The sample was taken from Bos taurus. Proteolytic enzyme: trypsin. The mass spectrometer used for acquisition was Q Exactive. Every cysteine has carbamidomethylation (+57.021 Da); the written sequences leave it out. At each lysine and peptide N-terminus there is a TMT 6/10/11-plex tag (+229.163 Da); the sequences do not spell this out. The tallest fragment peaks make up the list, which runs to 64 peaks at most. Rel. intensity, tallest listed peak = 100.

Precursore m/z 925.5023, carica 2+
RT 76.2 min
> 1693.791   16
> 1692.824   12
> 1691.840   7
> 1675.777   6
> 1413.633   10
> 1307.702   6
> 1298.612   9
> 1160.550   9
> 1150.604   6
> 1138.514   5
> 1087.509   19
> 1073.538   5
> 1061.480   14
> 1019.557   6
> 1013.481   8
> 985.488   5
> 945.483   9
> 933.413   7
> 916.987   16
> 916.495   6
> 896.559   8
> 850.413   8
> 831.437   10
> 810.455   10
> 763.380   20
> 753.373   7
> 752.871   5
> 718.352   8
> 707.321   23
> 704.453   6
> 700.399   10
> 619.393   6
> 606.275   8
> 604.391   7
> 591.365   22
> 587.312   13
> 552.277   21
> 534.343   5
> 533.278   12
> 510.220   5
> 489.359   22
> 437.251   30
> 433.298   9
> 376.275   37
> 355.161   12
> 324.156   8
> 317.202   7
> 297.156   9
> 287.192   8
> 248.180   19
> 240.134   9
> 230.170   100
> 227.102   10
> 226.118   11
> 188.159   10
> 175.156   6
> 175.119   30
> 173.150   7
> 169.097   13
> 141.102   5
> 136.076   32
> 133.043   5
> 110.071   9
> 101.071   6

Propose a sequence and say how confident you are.
GWNLMNQGTSGVK (0.99)

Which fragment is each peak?
101.071 = immonium Q | 230.170 = cleaved tag | 287.192 = b1 | 376.275 = y1 | 587.312 = b3 | 619.393 = y4 | 700.399 = b4 | 831.437 = b5 | 916.495 = prec-H2O^2 | 916.987 = prec-NH3^2 | 945.483 = b6 | 1019.557 = y8 | 1073.538 = b7 | 1150.604 = y9

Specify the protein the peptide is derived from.
Vitamin K-dependent protein S (PROS1, P07224), residues 452 to 464.

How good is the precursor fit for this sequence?
A theoretical m/z of 925.5034 puts the error at -1.2 ppm.

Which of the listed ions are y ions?
y1, y4, y8 and y9.

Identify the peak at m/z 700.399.
Peak at m/z 700.399, assigned b4: the first 4 residues (GWNL), charge 1+.